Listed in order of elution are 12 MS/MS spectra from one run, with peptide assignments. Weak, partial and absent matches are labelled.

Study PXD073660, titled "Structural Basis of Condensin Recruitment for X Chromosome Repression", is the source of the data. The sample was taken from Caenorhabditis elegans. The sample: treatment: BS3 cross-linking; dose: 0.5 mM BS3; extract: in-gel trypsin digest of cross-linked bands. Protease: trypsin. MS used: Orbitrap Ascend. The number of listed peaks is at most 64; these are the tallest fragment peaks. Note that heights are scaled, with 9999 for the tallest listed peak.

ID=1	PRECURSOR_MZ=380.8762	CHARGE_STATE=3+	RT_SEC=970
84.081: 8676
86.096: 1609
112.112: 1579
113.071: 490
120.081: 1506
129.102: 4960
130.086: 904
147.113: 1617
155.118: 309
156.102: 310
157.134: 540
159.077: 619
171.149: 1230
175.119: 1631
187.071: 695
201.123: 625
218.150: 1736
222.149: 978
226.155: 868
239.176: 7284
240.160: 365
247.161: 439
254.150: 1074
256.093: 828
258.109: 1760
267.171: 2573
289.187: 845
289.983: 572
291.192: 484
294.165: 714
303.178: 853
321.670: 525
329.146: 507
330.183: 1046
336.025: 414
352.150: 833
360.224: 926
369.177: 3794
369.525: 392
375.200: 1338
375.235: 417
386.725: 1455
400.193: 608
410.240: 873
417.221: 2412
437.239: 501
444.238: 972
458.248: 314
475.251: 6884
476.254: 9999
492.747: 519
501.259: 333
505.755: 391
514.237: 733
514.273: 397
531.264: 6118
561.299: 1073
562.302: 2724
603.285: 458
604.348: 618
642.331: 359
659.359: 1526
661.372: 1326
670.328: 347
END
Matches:
1. (+26)-LNDLKNNQR [fairly confident]
What each peak is: 84.081 K-NH3 immonium; 531.264 y(4); 369.177 b(3); 417.221 y(3); 175.119 y(1); 86.096 L/I immonium; 112.112 a(1); 659.359 y(5); 386.725 y(6) 2+; 375.200 parent-NH3 3+; 254.150 b(2); 330.183 y(5) 2+; 444.238 y(7) 2+; 226.155 a(2); 303.178 y(2); 352.150 b(3)-NH3; 514.237 y(4)-NH3; 400.193 y(3)-NH3; 321.670 y(5)-NH3 2+; 492.747 y(8)-NH3 2+; 642.331 y(5)-NH3; 501.259 y(8) 2+

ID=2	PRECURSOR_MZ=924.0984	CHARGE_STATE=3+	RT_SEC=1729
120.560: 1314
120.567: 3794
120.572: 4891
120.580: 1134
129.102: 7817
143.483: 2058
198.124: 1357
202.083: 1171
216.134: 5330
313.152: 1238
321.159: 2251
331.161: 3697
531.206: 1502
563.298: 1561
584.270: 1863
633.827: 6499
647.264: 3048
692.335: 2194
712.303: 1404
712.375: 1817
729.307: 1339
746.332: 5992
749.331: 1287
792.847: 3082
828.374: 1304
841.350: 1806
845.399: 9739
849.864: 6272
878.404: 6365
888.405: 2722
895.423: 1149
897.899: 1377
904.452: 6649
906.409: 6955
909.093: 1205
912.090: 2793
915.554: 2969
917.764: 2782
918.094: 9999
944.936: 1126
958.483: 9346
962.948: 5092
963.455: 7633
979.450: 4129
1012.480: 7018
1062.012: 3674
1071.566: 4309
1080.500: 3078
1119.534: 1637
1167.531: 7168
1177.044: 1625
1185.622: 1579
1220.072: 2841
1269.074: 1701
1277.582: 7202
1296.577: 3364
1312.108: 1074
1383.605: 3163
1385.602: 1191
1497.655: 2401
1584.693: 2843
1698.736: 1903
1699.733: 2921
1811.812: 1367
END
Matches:
1. SKDSNDVVILNSNSESTT(fo)GEENKM(ox)K [doubtful]
2. SKDSNDVVILNSNS(fo)ESTTGEENKM(ox)K [doubtful]
3. SKDSNDVVILNSNSEST(fo)TGEENKM(ox)K [doubtful]
4. SKDSNDVVILNSNSES(fo)TTGEENKM(ox)K [doubtful]
The peaks do not settle the modification site.
What each peak is, taking the likeliest candidate: 918.094 parent-H2O 3+; 845.399 b(8); 958.483 b(9); 129.102 y(1)-H2O; 746.332 b(7); 216.134 b(2); 1071.566 b(10); 331.161 b(3); 647.264 b(6); 841.350 y(15)-H2O 2+; 1269.074 y(23)-H2O 2+; 1177.044 y(21) 2+; 897.899 y(16)-H2O 2+; 198.124 b(2)-H2O; 729.307 b(7)-NH3; 828.374 b(8)-NH3; 313.152 b(3)-H2O

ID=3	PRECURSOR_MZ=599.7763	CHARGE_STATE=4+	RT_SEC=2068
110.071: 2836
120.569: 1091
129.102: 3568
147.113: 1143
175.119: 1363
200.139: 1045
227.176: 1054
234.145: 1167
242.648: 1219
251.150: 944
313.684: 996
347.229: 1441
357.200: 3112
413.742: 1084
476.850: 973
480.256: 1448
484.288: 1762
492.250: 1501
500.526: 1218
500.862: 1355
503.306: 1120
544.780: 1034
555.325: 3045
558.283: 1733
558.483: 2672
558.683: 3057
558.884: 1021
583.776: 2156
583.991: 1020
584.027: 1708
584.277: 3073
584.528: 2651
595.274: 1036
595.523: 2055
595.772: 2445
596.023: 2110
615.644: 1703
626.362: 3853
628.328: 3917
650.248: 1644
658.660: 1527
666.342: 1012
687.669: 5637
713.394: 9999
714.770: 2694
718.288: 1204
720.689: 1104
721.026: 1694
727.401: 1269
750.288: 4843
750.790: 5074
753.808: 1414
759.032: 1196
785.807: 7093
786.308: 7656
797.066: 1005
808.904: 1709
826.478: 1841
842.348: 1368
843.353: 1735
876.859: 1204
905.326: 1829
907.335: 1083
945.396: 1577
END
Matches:
1. (+26)-M(ox)EESRDDQHEEAALSAAHLSK [fairly confident]
What each peak is: 713.394 y(7); 786.308 b(13) 2+ iso1; 785.807 b(13) 2+; 750.790 b(12) 2+ iso1; 750.288 b(12) 2+; 626.362 y(6); 129.102 y(1)-H2O; 357.200 y(7) 2+; 584.277 parent-CH4SO 4+ iso2; 555.325 y(5); 110.071 H immonium; 714.770 b(11) 2+; 584.528 parent-CH4SO 4+ iso3; 595.772 parent-NH3 4+ iso1; 583.776 parent-CH4SO 4+; 596.023 parent-NH3 4+ iso2; 595.523 parent-NH3 4+; 826.478 y(8); 905.326 b(7); 484.288 y(4); 584.027 parent-CH4SO 4+ iso1; 650.248 b(10) 2+; 347.229 y(3); 842.348 b(14) 2+; 500.862 b(12) 3+ iso1; 242.648 y(4) 2+; 500.526 b(12) 3+; 876.859 b(15)-H2O 2+; 234.145 y(2); 147.113 y(1); 413.742 y(8) 2+; 595.274 parent-H2O 4+; 313.684 y(6) 2+; 476.850 b(11) 3+; 251.150 HL internal

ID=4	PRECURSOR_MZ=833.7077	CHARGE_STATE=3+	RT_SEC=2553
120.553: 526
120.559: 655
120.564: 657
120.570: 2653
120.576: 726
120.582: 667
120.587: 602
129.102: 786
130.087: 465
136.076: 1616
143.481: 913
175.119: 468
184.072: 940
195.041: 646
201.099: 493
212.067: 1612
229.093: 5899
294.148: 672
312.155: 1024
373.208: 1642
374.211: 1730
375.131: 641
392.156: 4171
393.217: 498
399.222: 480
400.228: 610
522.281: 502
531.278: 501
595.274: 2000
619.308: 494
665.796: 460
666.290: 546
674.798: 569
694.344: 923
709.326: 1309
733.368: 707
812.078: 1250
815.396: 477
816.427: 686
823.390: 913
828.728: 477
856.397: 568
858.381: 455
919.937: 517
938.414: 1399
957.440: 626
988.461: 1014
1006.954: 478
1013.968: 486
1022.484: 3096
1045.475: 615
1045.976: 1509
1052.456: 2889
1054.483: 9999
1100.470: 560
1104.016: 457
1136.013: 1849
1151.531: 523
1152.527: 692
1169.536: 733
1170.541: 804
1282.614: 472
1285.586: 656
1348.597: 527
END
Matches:
1. NNYPGDRPADFTVNDEVSDVM(ox)K [confident]
What each peak is: 1054.483 y(19) 2+; 229.093 b(2); 392.156 b(3); 1022.484 y(19)-CH4SO 2+; 1052.456 y(9); 595.274 y(5); 1136.013 y(20) 2+; 136.076 Y immonium; 212.067 b(2)-NH3; 1045.976 y(19)-NH3 2+; 938.414 y(8); 988.461 y(9)-CH4SO; 694.344 y(6); 823.390 y(7); 129.102 y(1)-H2O; 1152.527 y(10) iso1; 294.148 y(2); 375.131 b(3)-NH3; 1045.475 y(19)-H2O 2+; 674.798 b(12) 2+; 1100.470 b(10); 666.290 b(12)-NH3 2+; 1348.597 b(12); 1151.531 y(10); 919.937 y(16) 2+; 531.278 y(5)-CH4SO; 393.217 y(3); 201.099 a(2); 130.087 y(1)-NH3; 665.796 b(12)-H2O 2+; 1104.016 y(20)-CH4SO 2+

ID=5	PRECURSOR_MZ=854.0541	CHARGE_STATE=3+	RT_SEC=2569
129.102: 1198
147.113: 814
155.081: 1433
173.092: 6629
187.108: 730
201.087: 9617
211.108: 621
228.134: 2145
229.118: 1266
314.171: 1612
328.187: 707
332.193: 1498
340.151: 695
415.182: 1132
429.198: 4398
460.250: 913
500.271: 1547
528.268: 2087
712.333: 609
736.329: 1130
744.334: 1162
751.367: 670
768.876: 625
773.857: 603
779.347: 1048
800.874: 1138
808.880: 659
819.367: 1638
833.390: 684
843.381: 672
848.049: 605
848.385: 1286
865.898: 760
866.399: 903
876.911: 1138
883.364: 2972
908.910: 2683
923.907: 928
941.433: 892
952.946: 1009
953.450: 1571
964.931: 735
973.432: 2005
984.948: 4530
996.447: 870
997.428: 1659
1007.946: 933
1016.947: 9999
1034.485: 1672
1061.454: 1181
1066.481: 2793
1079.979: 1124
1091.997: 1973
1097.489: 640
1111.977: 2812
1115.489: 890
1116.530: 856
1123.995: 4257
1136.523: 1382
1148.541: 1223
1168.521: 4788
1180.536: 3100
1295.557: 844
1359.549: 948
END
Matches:
1. AELDVSESELKDM(ox)TIMM(diox)EQGQK [tentative]
2. AELDVSESELKDM(ox)TIM(diox)MEQGQK [doubtful]
The peaks do not settle the modification site.
What each peak is, taking the likeliest candidate: 1016.947 y(17) 2+; 201.087 b(2); 173.092 a(2); 984.948 y(17)-CH4SO 2+; 429.198 b(4); 1123.995 y(19) 2+; 1180.536 y(20) 2+; 883.364 y(7); 1066.481 y(18) 2+; 908.910 y(15) 2+; 528.268 b(5); 973.432 y(16) 2+; 1091.997 y(19)-CH4SO 2+; 1034.485 y(18)-CH4SO 2+; 314.171 b(3); 500.271 a(5); 332.193 y(3); 848.385 parent-NH3 3+; 229.118 LD internal; 1148.541 y(20)-CH4SO 2+; 129.102 y(1)-H2O; 744.334 b(7); 876.911 y(15)-CH4SO 2+; 800.874 y(13) 2+; 1359.549 y(11); 1007.946 y(17)-H2O 2+; 460.250 y(4); 941.433 y(16)-CH4SO 2+; 1115.489 y(19)-NH3 2+; 996.447 y(8); 1295.557 y(11)-CH4SO; 147.113 y(1); 187.108 VS internal; 328.187 LDV internal; 1097.489 y(9); 768.876 y(13)-CH4SO 2+; 848.049 parent-H2O 3+; 773.857 b(14)-H2O 2+

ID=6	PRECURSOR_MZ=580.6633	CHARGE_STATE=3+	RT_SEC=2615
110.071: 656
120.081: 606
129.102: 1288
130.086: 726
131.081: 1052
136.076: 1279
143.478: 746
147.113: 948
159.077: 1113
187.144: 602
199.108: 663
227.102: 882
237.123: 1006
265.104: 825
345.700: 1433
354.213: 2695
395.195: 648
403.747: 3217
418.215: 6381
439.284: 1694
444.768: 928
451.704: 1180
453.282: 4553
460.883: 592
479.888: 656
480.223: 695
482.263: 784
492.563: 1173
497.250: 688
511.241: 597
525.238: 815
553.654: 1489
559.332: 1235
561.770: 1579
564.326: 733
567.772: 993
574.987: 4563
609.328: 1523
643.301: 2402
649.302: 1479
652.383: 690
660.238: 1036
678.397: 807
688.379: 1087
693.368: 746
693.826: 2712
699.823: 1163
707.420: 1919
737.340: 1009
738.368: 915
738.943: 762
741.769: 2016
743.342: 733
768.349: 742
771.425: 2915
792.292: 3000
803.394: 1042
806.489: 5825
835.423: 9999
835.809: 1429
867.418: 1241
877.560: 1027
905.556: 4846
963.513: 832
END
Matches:
1. (+26)-KIRPADVVPETIM(ox)TK [tentative]
What each peak is: 835.423 y(7); 418.215 y(7) 2+; 806.489 b(7); 905.556 b(8); 574.987 parent-NH3 3+; 453.282 b(8) 2+; 403.747 b(7) 2+; 771.425 y(7)-CH4SO; 354.213 b(6) 2+; 707.420 b(6); 609.328 y(5); 345.700 b(6)-NH3 2+; 129.102 y(1)-H2O; 559.332 parent-CH4SO 3+; 877.560 a(8); 147.113 y(1); 444.768 b(8)-NH3 2+; 738.368 y(6); 227.102 PE internal; 482.263 PADVV internal; 130.086 y(1)-NH3; 199.108 PE-CO internal; 395.195 y(3)

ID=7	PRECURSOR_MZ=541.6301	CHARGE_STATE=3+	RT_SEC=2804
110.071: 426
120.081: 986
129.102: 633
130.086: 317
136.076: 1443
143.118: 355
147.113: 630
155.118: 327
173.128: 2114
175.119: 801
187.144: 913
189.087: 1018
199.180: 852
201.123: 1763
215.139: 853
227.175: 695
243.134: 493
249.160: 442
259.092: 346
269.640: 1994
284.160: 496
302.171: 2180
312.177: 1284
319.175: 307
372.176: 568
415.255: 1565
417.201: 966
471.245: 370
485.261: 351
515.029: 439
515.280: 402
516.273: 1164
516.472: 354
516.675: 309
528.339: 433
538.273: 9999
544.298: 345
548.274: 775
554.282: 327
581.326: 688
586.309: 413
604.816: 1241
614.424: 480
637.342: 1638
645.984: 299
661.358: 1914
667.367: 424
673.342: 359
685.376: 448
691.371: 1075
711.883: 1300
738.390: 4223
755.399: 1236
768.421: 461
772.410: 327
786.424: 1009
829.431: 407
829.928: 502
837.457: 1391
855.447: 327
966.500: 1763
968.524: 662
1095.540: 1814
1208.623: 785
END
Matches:
1. VTTILEEIDFMK(me2)R [tentative]
What each peak is: 302.171 b(3); 173.128 a(2); 661.358 y(10) 2+; 1095.540 y(8); 201.123 b(2); 966.500 y(7); 415.255 b(4); 837.457 y(6); 711.883 y(11) 2+; 604.816 y(9) 2+; 786.424 b(7); 120.081 F immonium; 175.119 y(1); 1208.623 y(9); 548.274 y(8) 2+; 372.176 LEE internal; 284.160 b(3)-H2O; 768.421 b(7)-H2O; 528.339 b(5); 485.261 ILEE internal

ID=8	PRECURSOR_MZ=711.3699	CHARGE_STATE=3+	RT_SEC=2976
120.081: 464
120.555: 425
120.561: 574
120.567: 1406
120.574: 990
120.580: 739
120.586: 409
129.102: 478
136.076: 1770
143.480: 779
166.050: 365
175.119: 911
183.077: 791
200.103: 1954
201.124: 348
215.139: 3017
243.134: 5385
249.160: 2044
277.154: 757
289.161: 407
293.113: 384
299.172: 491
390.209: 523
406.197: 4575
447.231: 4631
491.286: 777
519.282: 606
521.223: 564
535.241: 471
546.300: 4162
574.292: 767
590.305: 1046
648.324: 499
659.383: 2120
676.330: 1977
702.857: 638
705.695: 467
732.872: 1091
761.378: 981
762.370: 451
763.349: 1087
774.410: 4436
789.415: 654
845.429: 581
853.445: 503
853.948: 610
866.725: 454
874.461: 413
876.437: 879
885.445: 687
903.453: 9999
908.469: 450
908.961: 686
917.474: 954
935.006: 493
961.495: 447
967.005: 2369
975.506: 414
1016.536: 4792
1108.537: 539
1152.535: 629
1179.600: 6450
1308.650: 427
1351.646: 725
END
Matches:
1. AQVQQLIN(deam)KM(ox)SIEQELSR [confident]
What each peak is: 967.005 y(16) 2+; 676.330 y(11) 2+; 200.103 b(2); 732.872 y(12) 2+; 761.378 y(6); 917.474 y(15) 2+; 175.119 y(1); 183.077 b(2)-NH3; 1351.646 y(11); 908.961 y(15)-NH3 2+; 789.415 y(13) 2+; 853.948 y(14) 2+ iso1; 1108.537 y(9); 853.445 y(14) 2+; 935.006 y(16)-CH4SO 2+; 299.172 b(3); 705.695 parent-NH3 3+; 908.469 y(15)-H2O 2+; 961.495 y(8); 874.461 y(7)

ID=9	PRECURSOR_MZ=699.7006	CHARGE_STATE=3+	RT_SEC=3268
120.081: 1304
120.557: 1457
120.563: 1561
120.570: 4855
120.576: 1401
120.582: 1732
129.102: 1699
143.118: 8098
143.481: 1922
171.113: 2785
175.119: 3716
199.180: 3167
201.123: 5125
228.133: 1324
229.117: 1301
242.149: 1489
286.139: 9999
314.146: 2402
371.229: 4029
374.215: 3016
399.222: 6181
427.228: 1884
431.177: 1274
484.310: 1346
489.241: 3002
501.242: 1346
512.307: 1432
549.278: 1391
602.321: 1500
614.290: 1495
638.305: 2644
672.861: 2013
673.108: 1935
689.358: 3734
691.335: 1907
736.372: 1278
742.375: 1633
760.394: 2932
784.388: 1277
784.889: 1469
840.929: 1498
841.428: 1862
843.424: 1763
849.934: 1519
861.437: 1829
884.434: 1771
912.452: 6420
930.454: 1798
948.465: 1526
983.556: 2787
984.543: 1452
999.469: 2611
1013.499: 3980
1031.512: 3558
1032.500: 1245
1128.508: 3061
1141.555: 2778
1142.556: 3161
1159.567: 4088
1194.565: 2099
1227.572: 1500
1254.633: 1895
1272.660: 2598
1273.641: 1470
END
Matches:
1. GIDIINAQLQT(-h2o)STASIDAQR [doubtful]
2. GIDIINAQLQTS(-h2o)TASIDAQR [doubtful]
3. GIDIINAQLQTST(-h2o)ASIDAQR [doubtful]
The peaks do not settle the modification site.
What each peak is, taking the likeliest candidate: 286.139 b(3); 143.118 a(2); 399.222 b(4); 201.123 SI internal; 1159.567 y(11); 371.229 a(4); 1013.499 y(10)-H2O; 689.358 y(6); 175.119 y(1); 1031.512 y(10); 1142.556 y(11)-NH3; 374.215 y(3); 489.241 y(4); 760.394 y(7); 171.113 b(2); 1141.555 y(11)-H2O; 1272.660 y(12); 314.146 NAQ internal; 1254.633 y(12)-H2O; 427.228 INAQ internal; 841.428 y(16)-NH3 2+; 861.437 y(8); 930.454 y(9)-H2O; 843.424 y(8)-H2O; 742.375 y(7)-H2O; 948.465 y(9); 849.934 y(16) 2+; 602.321 y(5); 840.929 y(16)-H2O 2+; 242.149 QL internal; 784.889 y(15)-NH3 2+; 512.307 b(5); 484.310 a(5); 228.133 IN internal; 229.117 ID internal; 736.372 y(14) 2+; 784.388 y(15)-H2O 2+

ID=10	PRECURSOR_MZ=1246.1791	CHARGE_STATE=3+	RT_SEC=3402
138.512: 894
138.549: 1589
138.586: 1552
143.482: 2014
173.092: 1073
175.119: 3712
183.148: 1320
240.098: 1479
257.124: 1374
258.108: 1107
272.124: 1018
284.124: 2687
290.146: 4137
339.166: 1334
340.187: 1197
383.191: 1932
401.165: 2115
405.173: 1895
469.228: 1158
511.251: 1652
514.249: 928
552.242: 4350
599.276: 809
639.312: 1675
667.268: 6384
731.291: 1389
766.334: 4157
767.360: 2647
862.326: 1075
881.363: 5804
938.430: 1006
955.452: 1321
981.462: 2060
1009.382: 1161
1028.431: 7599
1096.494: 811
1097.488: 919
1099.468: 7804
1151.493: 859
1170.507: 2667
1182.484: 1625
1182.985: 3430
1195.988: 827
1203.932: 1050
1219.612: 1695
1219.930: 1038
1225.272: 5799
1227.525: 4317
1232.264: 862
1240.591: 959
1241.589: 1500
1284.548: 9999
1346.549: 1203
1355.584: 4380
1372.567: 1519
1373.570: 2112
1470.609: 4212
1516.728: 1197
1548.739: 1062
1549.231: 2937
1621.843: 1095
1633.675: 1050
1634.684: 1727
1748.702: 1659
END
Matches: no confident match

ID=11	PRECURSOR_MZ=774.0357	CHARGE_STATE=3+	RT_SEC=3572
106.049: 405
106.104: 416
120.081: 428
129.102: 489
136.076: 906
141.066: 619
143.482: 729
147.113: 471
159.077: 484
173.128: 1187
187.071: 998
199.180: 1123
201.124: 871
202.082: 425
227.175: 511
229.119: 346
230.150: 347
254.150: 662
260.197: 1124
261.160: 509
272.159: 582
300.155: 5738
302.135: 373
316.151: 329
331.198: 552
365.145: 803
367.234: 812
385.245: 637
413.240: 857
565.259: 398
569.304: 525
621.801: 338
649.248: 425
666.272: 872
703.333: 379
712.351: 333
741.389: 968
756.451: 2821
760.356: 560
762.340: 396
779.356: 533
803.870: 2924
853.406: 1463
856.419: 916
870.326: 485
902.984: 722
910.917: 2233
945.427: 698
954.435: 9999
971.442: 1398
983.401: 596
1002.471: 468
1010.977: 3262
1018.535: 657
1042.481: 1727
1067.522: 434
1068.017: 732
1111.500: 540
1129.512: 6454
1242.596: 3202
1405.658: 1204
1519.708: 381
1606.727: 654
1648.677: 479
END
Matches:
1. ADLLSDVSNYISADDTAH(cam)DLK [tentative]
2. ADLLSDVSNYISADDTAHD(cam)LK [doubtful]
The peaks do not settle the modification site.
What each peak is, taking the likeliest candidate: 954.435 y(17) 2+; 1129.512 y(10); 300.155 b(3); 1010.977 y(18) 2+; 1242.596 y(11); 803.870 y(14) 2+; 910.917 y(16) 2+; 1042.481 y(9); 853.406 y(15) 2+; 971.442 y(8); 1405.658 y(12); 173.128 LS-CO internal; 260.197 y(2); 199.180 LL-CO internal; 187.071 b(2); 741.389 y(6); 856.419 y(7); 136.076 Y immonium; 201.124 LS internal; 413.240 b(4); 365.145 SNY internal; 1068.017 y(19) 2+ iso1; 945.427 y(17)-H2O 2+; 1606.727 y(14); 385.245 a(4); 272.159 a(3); 760.356 y(13) 2+; 1111.500 y(10)-H2O; 569.304 y(4); 227.175 LL internal; 129.102 y(1)-H2O; 159.077 a(2); 147.113 y(1); 1002.471 y(18)-NH3 2+; 1067.522 y(19) 2+; 202.082 SN internal; 565.259 y(10) 2+; 1519.708 y(13); 703.333 y(12) 2+; 302.135 SDV internal; 229.119 DL internal; 621.801 y(11) 2+; 316.151 LSD internal

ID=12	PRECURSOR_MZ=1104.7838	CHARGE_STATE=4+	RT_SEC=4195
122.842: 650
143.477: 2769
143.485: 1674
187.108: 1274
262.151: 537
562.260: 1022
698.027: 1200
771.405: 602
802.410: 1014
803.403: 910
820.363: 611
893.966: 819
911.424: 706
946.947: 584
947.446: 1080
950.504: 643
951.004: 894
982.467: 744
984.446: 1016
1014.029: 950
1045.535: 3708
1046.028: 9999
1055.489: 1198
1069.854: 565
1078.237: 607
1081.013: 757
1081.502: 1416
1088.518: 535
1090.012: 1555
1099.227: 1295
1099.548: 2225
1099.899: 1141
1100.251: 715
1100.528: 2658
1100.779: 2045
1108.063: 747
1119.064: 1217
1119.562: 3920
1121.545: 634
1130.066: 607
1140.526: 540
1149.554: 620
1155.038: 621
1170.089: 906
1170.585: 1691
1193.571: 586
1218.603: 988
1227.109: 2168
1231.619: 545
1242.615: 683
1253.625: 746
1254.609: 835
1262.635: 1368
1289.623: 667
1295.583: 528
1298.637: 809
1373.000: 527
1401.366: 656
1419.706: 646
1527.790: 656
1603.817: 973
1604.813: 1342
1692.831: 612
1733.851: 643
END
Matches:
1. DVANC(cam)LFTALSHSYLEAANTFPFIEPLVTLM(ox)KEN(deam)GEGSGR [tentative]
What each peak is: 1046.028 y(19) 2+; 1119.562 y(20) 2+; 1100.528 parent-NH3 4+; 1227.109 y(22) 2+; 1100.779 parent-NH3 4+ iso1; 1170.585 y(21) 2+ iso1; 1090.012 b(20) 2+; 1081.502 b(20)-NH3 2+; 1262.635 y(23) 2+; 1604.813 y(15); 187.108 a(2); 947.446 b(17) 2+ iso1; 562.260 y(6); 1218.603 y(22)-NH3 2+; 1014.029 y(19)-CH4SO 2+; 1170.089 y(21) 2+; 1081.013 b(20)-H2O 2+; 1253.625 y(23)-H2O 2+; 982.467 b(18) 2+; 911.424 b(16) 2+; 1289.623 y(24)-NH3 2+; 1401.366 y(38) 3+; 1733.851 y(16); 1155.038 b(21)-NH3 2+; 1692.831 b(15); 820.363 b(7); 946.947 b(17) 2+; 1088.518 b(10)-NH3; 1295.583 y(12)